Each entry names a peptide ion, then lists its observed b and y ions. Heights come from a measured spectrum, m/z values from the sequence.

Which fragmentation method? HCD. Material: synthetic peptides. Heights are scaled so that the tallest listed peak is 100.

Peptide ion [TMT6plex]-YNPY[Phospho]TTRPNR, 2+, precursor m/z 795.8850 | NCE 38
175.119 38 y1+
289.162 3 y2+
386.215 36 y3+
393.234 77 b1+
507.276 100 b2+
542.750 7 y8++
599.772 6 y9++
603.281 7 b7++
604.329 4 b3+
708.829 13 b9++
948.407 4 b5+
1049.454 7 b6+
1084.494 23 y8+
1198.536 11 y9+
1416.651 14 b9+

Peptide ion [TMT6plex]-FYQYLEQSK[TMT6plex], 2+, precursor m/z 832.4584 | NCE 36
377.239 92 b1+
463.308 3 y2+
591.366 5 y3+
668.361 100 b3+
720.409 6 y4+
833.493 6 y5+
996.556 52 y6+
1124.615 8 y7+
1287.678 25 y8+

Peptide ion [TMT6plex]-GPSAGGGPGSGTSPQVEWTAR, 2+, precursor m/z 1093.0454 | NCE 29
175.119 81 y1+
246.156 14 y2+
287.192 68 b1+
347.204 20 y3+
384.244 9 b2+
471.276 40 b3+
533.283 86 y4+
542.314 77 b4+
599.335 36 b5+
656.357 42 b6+
662.326 34 y5+
713.378 84 b7+
761.394 18 y6+
867.452 24 b9+
949.953 38 y20++
954.484 37 b10+
986.505 100 y8+
1011.506 28 b11+
1073.537 35 y9+
1112.553 41 b12+
1174.585 15 y10+
1199.585 83 b13+
1231.607 31 y11+
1318.639 22 y12+
1472.713 59 y14+
1523.765 24 b16+
1529.734 34 y15+
1586.756 24 y16+
1643.777 60 y17+
1652.808 49 b17+
1714.814 27 y18+
1898.899 21 y20+

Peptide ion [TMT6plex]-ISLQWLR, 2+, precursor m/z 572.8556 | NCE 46
175.119 100 y1+
288.203 13 y2+
343.254 40 b1+
430.286 76 b2+
474.282 9 y3+
543.370 60 b3+
602.341 6 y4+
671.429 78 b4+
715.425 7 y5+
802.457 21 y6+
857.508 4 b5+